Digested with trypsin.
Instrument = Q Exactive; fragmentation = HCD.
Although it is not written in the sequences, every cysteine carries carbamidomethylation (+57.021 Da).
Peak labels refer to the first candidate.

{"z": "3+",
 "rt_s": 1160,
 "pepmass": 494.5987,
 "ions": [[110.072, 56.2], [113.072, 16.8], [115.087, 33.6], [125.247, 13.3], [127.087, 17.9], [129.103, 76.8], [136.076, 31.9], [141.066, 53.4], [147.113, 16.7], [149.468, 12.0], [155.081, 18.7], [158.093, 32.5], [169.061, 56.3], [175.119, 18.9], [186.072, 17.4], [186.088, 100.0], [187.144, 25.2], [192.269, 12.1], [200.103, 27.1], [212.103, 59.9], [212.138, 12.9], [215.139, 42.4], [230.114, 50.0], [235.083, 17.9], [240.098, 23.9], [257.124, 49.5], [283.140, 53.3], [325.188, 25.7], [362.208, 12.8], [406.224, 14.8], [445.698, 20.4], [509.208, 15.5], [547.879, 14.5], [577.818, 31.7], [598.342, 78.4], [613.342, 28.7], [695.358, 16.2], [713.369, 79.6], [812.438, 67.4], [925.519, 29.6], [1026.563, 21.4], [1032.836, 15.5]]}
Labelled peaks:
y1 +K	147.113
y5	598.342
y6 +D	713.369
y7 +V	812.438
y8 +L	925.519
y9 +T	1026.563
y11^2+ +GA	577.818
y12^2+ +A	613.342
b2 +AN	186.088
b3 +A	257.124
y1-18	129.103
y6-18	695.358
b2-17	169.061
b3-17	240.098
a2	158.093
int TL-28	187.144
int AAG	200.103
int GAT-18	212.103
int TL	215.139
int GAT	230.114
immonium H	110.072
Proposed sequence: ANAAGATLVDGTHRK
How sure: secure
Mods: none | Molecular formula: C61H104N22O21 | Theoretical neutral mass: 1480.7746 Da | Precursor mass error: -0.2 ppm | Intensity explained: 68% | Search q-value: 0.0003 | Measured neutral mass: 1480.774 Da | Order not shown by the fragments: A1-N2, G5-A6, G11-R14